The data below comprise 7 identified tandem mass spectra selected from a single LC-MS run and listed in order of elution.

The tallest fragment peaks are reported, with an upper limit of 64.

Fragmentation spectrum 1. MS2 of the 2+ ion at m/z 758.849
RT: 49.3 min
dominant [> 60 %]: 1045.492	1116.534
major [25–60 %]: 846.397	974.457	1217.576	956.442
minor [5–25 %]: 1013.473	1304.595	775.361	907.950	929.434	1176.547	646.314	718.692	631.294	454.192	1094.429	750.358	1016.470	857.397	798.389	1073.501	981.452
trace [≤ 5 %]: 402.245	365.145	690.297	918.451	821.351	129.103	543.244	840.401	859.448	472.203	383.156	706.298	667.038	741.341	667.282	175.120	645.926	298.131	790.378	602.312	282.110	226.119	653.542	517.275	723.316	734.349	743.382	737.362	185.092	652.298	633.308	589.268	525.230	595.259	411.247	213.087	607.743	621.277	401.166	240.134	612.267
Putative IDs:
1. DPSTAAQAEEDVQR, high, 99%
Protein match: Lysine decarboxylase domain-containing protein (BN1205_060750, B9Q6L3); Location: 120-133; Measured neutral mass: 1515.683 Da
What each peak is: 175.120: y1 | 402.245: y3 | 517.275: y4 | 646.314: y5 | 775.361: y6 | 846.397: y7 | 974.457: y8 | 1045.492: y9 | 1116.534: y10 | 1217.576: y11 | 1304.595: y12 | 213.087: b2 | 401.166: b4 | 472.203: b5 | 543.244: b6 | 956.442: y8-H2O | 282.110: b3-H2O | 383.156: b4-H2O | 454.192: b5-H2O | 525.230: b6-H2O | 185.092: a2

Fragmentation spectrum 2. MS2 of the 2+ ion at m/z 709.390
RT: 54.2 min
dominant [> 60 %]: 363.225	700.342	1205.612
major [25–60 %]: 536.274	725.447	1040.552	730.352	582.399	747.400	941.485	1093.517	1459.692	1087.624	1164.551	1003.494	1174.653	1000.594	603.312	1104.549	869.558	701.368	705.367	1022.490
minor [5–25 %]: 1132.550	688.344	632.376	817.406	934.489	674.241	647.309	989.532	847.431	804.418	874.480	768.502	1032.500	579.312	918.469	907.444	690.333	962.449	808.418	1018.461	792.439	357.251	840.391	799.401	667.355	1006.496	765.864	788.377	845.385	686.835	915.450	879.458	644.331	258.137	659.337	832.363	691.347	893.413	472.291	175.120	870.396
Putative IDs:
1. AATSSMTSVPKPLK, fairly high, 90%
Measured neutral mass: 1416.765 Da
What each peak is: 357.251: y3 | 582.399: y5 | 768.502: y7 | 869.558: y8 | 1000.594: y9 | 1087.624: y10 | 1174.653: y11 | 579.312: y11-NH3²⁺

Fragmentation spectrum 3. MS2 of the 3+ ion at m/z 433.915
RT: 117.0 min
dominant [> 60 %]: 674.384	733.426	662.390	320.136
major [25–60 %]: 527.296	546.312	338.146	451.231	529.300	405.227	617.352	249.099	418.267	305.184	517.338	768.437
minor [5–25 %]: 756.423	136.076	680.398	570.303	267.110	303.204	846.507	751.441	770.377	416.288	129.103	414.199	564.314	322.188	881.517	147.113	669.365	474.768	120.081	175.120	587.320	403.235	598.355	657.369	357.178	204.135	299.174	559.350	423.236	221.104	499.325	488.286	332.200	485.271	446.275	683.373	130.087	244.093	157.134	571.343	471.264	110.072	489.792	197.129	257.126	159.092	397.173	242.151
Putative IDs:
1. LGIQDVGAQLTGK, high, 99%
Protein match: Phosphoglycerate kinase (BN1205_009660, B9QI15); Location: 6-18; Measured neutral mass: 1298.723 Da
What each peak is: 147.113: y1 | 204.135: y2 | 305.184: y3 | 418.267: y4 | 674.384: y7 | 683.373: b7 | 129.103: y1-H2O | 130.087: y1-NH3 | 529.300: y5-NH3 | 756.423: y8-NH3 | 257.126: int(GAQ) | 299.174: int(GIQ) | 357.178: int(IQD) | 414.199: int(GIQD)

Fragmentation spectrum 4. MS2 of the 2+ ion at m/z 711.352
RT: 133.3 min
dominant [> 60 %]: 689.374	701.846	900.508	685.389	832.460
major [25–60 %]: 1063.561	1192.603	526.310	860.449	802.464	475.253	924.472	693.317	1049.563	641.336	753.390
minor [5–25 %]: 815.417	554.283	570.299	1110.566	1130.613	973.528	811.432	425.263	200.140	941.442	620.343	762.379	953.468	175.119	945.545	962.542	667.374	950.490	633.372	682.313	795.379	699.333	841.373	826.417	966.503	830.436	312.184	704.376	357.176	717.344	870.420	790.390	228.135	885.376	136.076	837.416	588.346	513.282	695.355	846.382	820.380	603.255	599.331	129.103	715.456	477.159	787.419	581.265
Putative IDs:
1. MC(cam)NALFPLPSGSK, high, 99%
Protein match: Serine carboxypeptidase S28, putative (BN1205_057270, B9QJ23); Location: 598-610; Measured neutral mass: 1420.689 Da
What each peak is: 475.253: y5 | 685.389: y7 | 832.460: y8 | 945.545: y9 | 1130.613: y11 | 477.159: b4 | 129.103: y1-H2O | 667.374: y7-H2O

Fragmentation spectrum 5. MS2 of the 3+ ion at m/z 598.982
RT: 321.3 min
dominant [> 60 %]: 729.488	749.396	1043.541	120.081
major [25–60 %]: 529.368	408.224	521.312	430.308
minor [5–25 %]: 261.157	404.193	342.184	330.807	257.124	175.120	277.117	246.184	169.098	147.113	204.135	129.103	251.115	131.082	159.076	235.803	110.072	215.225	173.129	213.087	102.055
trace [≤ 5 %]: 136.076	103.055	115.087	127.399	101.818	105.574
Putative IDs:
1. AANFQEEFESIVLAVK, fairly high, 90%
Protein match: E3 UFM1-protein ligase 1 homolog, related (BN1205_053080, V4ZCB3); Location: 521-536; Measured neutral mass: 1793.924 Da
What each peak is: 147.113: y1 | 246.184: y2 | 430.308: y4 | 529.368: y5 | 729.488: y7 | 257.124: b3 | 404.193: b4 | 129.103: y1-H2O | 115.087: a2 | 102.055: imm(E) | 120.081: imm(F)

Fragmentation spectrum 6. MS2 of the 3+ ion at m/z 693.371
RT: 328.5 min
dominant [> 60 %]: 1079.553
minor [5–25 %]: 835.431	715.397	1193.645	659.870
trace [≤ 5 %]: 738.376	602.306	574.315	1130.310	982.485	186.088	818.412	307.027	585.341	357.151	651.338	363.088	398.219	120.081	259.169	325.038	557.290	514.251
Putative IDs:
1. ANVGFFLHIPFPSSEIFR, fairly high, 90%
Protein match: Trehalose-6-phosphate synthase domain-containing protein (BN1205_054550, B9QHQ6); Location: 416-433; Measured neutral mass: 2077.091 Da
What each peak is: 651.338: y5 | 738.376: y6 | 835.431: y7 | 982.485: y8 | 1079.553: y9 | 186.088: b2 | 818.412: y7-NH3 | 398.219: int(FLH) | 514.251: int(PSSEI) | 120.081: imm(F)

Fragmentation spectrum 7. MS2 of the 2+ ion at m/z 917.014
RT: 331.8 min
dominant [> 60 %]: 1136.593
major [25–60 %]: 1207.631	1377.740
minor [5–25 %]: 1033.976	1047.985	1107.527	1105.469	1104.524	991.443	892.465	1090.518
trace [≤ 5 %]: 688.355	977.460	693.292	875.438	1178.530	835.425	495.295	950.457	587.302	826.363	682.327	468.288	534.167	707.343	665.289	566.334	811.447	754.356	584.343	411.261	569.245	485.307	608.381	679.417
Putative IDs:
1. LATGLGLAPFPLLFC(cam)SR, fairly high, 90%
Measured neutral mass: 1832.013 Da
What each peak is: 569.245: y4 | 682.327: y5 | 892.465: y7 | 1136.593: y9 | 1207.631: y10 | 1377.740: y12 | 875.438: y7-NH3 | 495.295: b6-H2O | 608.381: b7-H2O | 679.417: b8-H2O

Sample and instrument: Species in the dataset: Homo sapiens and Toxoplasma gondii RH. Experimental condition: strain: RH AP2XII-1 mAID / AP2XI-2 mAID; material: infected human foreskin fibroblast cells; genotype: AP2XII-1 and AP2XI-2 conditional double knockdown (auxin-inducible degron); treatment: indole-3-acetic acid (AP2 depletion); time: 48 h; medium: DMEM with 10% fetal bovine serum. The peptides come from proteins digested with trypsin. The measurements were made on Q Exactive HF.